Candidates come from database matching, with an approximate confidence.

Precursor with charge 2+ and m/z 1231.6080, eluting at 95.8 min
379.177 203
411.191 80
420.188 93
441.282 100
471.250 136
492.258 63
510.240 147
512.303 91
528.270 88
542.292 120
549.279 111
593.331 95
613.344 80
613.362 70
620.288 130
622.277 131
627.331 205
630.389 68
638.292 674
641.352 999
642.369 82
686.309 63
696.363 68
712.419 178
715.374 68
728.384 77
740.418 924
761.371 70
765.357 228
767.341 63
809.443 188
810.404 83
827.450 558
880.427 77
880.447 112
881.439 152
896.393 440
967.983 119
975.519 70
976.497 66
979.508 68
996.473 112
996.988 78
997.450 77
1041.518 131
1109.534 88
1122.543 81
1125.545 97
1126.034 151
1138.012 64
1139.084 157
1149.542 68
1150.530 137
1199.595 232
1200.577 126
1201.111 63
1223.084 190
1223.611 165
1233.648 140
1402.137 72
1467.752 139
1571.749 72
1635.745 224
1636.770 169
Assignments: 379.177 y3; 471.250 b4; 492.258 y4; 528.270 b5; 549.279 y5; 641.352 b6; 712.419 a7; 740.418 b7; 765.357 y7; 809.443 b8-H2O; 827.450 b8; 896.393 y8; 967.983 y18 2+; 996.473 y19 2+; 1125.545 y21 2+; 1223.084 parent-NH3 2+; 1467.752 b14; 1635.745 y15
Candidate: LVEEGIVSPSDLDLVMSEGLGM(ox)R
Conf.: near certain
Modified residues: oxidation on M22 | Calculated mass: 2461.2080 Da | Mass error: -2.7 ppm | Cleavages seen: 12 of 22 | Protein match: Lambda-crystallin homolog (CRYL1, Q9Y2S2) | Protein positions: 209-231 | Species: Homo sapiens | Precursor neutral mass: 2461.201 Da
Further peaks fit a co-eluting peptide: AFYQQPDADIIGYVASEEAFVK, charge 2, m/z 1231.10; its peaks: 593.331 y5; 638.292 b5; 979.508 y9; 1199.595 y11

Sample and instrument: Species: Homo sapiens. The sample: material: cerebral cortex; clinical group: chronic traumatic encephalopathy; extract: sarkosyl-insoluble fraction. The peptides come from proteins digested with trypsin. Spectra from timsTOF Pro.